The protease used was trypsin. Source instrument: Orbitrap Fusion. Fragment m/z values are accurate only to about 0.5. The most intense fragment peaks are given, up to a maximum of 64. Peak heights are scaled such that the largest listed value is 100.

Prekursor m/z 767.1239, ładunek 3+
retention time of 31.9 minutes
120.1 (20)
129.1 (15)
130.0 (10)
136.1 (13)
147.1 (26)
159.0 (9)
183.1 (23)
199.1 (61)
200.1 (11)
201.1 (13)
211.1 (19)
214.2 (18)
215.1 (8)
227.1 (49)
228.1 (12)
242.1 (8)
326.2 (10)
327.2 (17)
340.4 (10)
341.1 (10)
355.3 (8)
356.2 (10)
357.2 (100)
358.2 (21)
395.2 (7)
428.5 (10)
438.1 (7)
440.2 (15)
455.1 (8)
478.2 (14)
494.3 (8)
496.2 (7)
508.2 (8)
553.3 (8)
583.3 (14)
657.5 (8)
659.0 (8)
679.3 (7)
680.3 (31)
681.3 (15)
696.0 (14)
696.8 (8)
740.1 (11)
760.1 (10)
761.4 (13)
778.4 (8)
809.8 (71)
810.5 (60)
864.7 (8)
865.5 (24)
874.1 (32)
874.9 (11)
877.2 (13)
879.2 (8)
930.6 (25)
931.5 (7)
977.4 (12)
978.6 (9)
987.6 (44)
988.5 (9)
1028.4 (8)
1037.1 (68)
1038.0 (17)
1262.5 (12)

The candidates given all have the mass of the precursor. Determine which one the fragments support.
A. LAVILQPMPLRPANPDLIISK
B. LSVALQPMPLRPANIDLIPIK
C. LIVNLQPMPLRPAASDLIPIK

C

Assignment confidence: 99%
Annotation: 147.1 = y1, 357.2 = y3, 696.0 = y13++, 508.2 = y14+++, 809.8 = y15++, 874.1 = y16++, 930.6 = y17++, 987.6 = y18++, 659.0 = y18+++, 1037.1 = y19++, 227.1 = b2, 326.2 = b3, 440.2 = b4, 553.3 = b5, 778.4 = b7, 129.1 = y1-H2O, 242.1 = y2-H2O, 199.1 = a2, 583.3 = y5 or y16+++, 358.2 = y3 M+1